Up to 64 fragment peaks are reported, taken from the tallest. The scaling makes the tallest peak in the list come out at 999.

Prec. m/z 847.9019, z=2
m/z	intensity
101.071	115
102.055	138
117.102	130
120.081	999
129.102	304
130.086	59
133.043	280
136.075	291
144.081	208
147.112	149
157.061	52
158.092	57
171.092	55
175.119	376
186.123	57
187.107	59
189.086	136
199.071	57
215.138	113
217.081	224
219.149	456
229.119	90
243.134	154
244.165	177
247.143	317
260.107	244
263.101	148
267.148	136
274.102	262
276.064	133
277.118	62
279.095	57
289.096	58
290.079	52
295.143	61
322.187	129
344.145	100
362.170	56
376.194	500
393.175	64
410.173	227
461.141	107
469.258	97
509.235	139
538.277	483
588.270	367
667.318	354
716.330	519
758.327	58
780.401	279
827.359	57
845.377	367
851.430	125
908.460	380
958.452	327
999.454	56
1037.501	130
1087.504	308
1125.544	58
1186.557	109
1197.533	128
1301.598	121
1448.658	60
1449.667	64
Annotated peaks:
175.119 y1
376.194 y4
588.270 y6
716.330 y8
845.377 y9
958.452 y10
1087.504 y11
1186.557 y12
1301.598 y13
1448.658 y14
247.143 b2
509.235 b4
158.092 y1-17
827.359 y9-18
219.149 a2
215.138 int EI-28
229.119 int VE
243.134 int EI
263.101 int FD
267.148 int FF-28
295.143 int FF
344.145 int DVE
362.170 int FDV
102.055 imm. E
120.081 imm. F
1449.667 y14 13C
Candidate sequences:
  VFFDVEIEGAPDSGGR 0.99
PTMs: none | Backbone bonds with an ion: 10 of 15 | Taxon: Phaeodactylum tricornutum

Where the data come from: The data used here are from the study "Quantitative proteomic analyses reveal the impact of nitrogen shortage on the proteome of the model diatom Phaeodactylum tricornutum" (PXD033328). Biological source: Phaeodactylum tricornutum. Sample conditions: strain: Pt1 CCMP2561; material: cells; time: 7 days. Proteins were digested with trypsin. The spectra come from Q Exactive HF, and fragmentation was by HCD.